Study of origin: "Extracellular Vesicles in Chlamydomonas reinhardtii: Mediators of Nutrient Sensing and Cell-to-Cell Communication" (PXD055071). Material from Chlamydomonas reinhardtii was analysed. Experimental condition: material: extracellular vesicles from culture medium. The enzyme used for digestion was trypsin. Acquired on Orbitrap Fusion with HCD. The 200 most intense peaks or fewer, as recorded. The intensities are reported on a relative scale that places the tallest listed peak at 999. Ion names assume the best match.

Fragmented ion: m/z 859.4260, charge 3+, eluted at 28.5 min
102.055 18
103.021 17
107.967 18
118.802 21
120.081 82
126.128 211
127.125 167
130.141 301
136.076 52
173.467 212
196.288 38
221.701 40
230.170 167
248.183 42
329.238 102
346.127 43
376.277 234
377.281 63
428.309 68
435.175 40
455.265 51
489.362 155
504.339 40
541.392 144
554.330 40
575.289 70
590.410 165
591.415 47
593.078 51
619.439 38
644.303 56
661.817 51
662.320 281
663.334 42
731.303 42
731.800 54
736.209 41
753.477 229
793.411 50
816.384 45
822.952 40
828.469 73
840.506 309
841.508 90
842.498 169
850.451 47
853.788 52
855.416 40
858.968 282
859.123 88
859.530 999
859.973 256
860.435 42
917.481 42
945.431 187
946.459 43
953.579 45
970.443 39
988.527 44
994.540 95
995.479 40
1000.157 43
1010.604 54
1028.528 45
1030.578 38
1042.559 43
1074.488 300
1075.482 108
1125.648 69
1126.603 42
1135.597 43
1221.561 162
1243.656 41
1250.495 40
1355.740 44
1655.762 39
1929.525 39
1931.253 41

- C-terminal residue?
  The residue is lysine (K).

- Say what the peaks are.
  y1+ +K(+229.16) 376.277, y2+ +L 489.362, y3+ +T 590.410, y4+ +Y 753.477, y5+ +S 840.506, y6+ +L 953.579, y7+ +G 1010.604, y8+ +D 1125.648, y10+ +TE 1355.740, b3+ +(+229.16)-SEE 575.289, b4+ +S 662.320, b6+ +PG 816.384, b7+ +E 945.431, b8+ +E 1074.488, b9+ +F 1221.561, b4-H2O+ 644.303, int. EES 346.127, E immonium 102.055, F immonium 120.081, Y immonium 136.076, tag ion 230.170, reporter ion 126.128, reporter ion 127.125, reporter ion 130.141, y1+ M+1 377.281, y3+ M+1 591.415, y5+ M+1 841.508, b8+ M+1 1075.482

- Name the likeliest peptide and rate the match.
  (+229.16)-SEESPGEEFTEDGLSYTLK(+229.16)
Chance of being right: 99%

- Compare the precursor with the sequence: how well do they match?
  Computed m/z 859.4267, giving -0.8 ppm error.

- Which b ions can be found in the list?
  b3, b4, b6, b7, b8 and b9.